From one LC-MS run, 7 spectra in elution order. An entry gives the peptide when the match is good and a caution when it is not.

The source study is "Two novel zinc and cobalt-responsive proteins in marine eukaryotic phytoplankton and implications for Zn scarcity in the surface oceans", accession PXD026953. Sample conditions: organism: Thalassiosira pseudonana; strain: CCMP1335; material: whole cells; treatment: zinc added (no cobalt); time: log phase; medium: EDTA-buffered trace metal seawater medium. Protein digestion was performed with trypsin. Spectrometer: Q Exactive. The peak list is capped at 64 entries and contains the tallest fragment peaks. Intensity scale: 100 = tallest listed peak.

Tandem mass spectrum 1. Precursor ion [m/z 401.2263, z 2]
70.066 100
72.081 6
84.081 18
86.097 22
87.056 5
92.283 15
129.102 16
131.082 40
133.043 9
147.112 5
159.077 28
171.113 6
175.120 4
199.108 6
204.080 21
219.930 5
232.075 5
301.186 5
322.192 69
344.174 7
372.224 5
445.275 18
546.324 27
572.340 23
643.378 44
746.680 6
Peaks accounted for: nothing assigned
Proposed sequence: no peptide assigned

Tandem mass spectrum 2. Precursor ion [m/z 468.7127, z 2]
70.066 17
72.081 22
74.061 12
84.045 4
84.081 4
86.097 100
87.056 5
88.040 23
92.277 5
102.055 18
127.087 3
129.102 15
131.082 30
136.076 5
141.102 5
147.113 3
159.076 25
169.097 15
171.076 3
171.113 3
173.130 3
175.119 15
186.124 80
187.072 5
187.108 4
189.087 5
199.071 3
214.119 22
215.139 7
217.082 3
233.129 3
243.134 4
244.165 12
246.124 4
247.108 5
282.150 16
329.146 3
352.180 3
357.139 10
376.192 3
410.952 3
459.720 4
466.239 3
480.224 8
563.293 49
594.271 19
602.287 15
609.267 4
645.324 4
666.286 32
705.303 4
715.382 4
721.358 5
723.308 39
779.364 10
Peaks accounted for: nothing assigned
Proposed sequence: not identified

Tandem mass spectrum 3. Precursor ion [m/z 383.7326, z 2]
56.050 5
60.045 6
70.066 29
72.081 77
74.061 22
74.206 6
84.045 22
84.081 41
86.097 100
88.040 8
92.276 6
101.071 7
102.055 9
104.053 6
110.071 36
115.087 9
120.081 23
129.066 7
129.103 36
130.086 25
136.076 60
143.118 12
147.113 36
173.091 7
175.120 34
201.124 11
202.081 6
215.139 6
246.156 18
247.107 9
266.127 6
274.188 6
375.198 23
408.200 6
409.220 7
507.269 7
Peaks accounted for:
147.11: y1+ +K
129.07: b2+ +GA
266.13: b3+ +H
408.20: b5+ +AA
507.27: b6+ +V
129.10: y1-H2O+
130.09: y1-NH3+
101.07: a2+
72.08: immonium V
84.08: immonium K-NH3
86.10: immonium L/I
110.07: immonium H
Proposed sequence: GAHAAVLK
Posterior probability: 70%
Close rivals: none

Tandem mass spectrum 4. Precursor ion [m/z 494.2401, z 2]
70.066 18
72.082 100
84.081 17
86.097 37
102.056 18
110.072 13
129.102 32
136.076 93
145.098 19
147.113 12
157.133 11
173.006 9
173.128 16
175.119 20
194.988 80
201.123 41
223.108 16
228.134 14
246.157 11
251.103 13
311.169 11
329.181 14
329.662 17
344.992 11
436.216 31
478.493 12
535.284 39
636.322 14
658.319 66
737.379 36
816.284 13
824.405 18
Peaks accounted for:
175.12: y1+ +R
436.22: y4+ +SSS
535.28: y5+ +V
737.38: y7+ +TT
824.41: y8+ +S
251.10: b2+ +YS
223.11: a2+
173.13: int. TV-CO
201.12: int. TV
72.08: immonium V
136.08: immonium Y
Proposed sequence: YSTTVSSSR
Posterior probability: 95%
Close rivals: none
Mass error: -1.3 ppm

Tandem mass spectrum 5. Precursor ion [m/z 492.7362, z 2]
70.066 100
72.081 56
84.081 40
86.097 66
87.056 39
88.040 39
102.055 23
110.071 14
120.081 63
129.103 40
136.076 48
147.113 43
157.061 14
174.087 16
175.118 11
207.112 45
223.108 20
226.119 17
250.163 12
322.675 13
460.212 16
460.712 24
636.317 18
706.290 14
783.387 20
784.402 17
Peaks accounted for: nothing assigned
Proposed sequence: no peptide assigned

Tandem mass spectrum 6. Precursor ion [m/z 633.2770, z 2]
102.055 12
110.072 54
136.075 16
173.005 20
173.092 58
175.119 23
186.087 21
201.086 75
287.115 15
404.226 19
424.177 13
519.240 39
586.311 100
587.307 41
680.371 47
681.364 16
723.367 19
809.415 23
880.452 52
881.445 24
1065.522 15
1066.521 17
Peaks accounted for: nothing assigned
Proposed sequence: no confident match

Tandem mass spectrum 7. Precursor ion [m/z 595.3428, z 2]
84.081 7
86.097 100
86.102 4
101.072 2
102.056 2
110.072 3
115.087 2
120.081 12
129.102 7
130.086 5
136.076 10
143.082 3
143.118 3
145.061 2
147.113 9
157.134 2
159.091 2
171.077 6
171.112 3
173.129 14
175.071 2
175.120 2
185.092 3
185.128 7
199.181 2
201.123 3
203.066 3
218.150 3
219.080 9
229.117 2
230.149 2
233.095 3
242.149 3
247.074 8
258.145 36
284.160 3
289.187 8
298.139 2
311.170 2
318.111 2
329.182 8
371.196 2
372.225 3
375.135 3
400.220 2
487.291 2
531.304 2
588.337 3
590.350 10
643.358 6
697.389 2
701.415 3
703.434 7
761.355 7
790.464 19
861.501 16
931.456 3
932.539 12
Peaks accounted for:
147.11: y1+ +K
218.15: y2+ +A
861.50: y8+
932.54: y9+ +A
531.30: y10++ +E
258.15: b2+ +KE
329.18: b3+ +A
129.10: y1-H2O+
130.09: y1-NH3+
201.12: y2-NH3+
311.17: b3-H2O+
230.15: a2+
143.12: int. VA-CO
171.11: int. VA
84.08: immonium K-NH3
86.10: immonium L/I
102.06: immonium E
Proposed sequence: KEASTDKLVAK
Posterior probability: 55%
Close rivals: none